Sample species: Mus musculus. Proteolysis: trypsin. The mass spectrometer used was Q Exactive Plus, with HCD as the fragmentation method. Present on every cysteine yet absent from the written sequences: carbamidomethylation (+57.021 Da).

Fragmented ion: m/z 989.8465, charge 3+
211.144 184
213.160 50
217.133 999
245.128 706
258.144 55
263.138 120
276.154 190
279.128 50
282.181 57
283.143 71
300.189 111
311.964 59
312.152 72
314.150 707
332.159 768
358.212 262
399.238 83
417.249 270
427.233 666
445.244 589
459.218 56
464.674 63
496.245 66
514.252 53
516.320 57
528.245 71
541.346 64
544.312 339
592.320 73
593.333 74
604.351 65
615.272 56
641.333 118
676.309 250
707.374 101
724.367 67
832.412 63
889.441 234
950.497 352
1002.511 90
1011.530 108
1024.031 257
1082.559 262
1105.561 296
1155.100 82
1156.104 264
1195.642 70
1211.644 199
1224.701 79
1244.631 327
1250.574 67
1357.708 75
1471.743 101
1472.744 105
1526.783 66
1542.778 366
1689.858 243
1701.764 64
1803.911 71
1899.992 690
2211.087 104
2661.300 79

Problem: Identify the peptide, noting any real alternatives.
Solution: DVPFSIVYFPLFANLNQLGRPSSEEK
Certainty: 99%

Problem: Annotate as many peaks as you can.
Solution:
332.159: int(PFS)
314.150: int(PFS-H2O)
1899.992: y17
445.244: int(PFSI)
1542.778: y14
950.497: y17 2+
544.312: int(PFSIV)
1244.631: y11
1105.561: y19 2+
358.212: int(FPL)
1024.031: y18 2+
676.309: y6
1689.858: y15
889.441: y8
1211.644: y21 2+
276.154: y2
641.333: b6-H2O
300.189: int(SIV)
1472.744: y13 isotope
1471.743: y13
707.374: int(PFSIVY)
1002.511: y9
1155.100: y20 2+
1357.708: y12
312.152: b3
528.245: b5-H2O
832.412: y7
282.181: int(SIV-H2O)
459.218: b4
258.144: y2-H2O

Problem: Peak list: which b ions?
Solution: b3 and b4.

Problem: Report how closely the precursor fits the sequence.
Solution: Calculation gives m/z 989.8465, hence an error of 0.0 ppm.

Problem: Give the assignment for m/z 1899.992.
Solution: You are looking at y17 at m/z 1899.992, which corresponds to the last 17 residues (PLFANLNQLGRPSSEEK), charge 1+.